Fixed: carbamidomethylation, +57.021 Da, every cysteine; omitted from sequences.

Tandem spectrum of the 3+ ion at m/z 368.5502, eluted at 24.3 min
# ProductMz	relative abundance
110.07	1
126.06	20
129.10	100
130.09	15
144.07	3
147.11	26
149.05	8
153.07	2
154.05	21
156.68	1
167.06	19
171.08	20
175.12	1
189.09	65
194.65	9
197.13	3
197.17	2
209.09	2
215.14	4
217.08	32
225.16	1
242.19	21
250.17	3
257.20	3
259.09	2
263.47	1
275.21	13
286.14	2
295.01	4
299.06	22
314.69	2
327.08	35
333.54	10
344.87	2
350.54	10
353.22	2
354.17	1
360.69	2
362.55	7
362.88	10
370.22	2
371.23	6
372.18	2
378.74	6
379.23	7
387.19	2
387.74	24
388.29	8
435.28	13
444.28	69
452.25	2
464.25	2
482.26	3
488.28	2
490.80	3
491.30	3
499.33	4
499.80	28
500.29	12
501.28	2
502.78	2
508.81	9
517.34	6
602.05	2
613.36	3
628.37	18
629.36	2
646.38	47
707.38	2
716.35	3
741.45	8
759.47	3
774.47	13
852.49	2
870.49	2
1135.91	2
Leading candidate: SELKEELKK (confidence 99%)
Mods: none
Chemical formula: C48H86N12O17
Theoretical neutral mass: 1102.6234 Da
Mass error: +4.9 ppm
Explained intensity: 69%
Taxon: Homo sapiens
Measured neutral mass: 1102.629 Da
Order taken from the database: none
Fragment matches:
y1: 147.11
y2: 275.21
y3: 388.29
y3 2+: 194.65
y4: 517.34
y5: 646.38
y6: 774.47
y6 2+: 387.74
y7 2+: 444.28
y8 2+: 508.81
b2: 217.08
b6: 716.35
y1-H2O: 129.10
y1-NH3: 130.09
y2-H2O: 257.20
y4-H2O: 499.33
y4-H2O 2+: 250.17
y5-H2O: 628.37
y5-H2O 2+: 314.69
y6-H2O 2+: 378.74
y6-NH3 2+: 379.23
y7-H2O 2+: 435.28
y8-H2O 2+: 499.80
y8-NH3 2+: 500.29
a2: 189.09
p-H2O 3+: 362.55
int. LK: 242.19
int. EE: 259.09
int. ELK-H2O: 353.22
int. EEL-H2O: 354.17
int. ELK: 371.23
int. EEL: 372.18
int. KEE: 387.19

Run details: Species: Homo sapiens. Precursor fragmentation: HCD.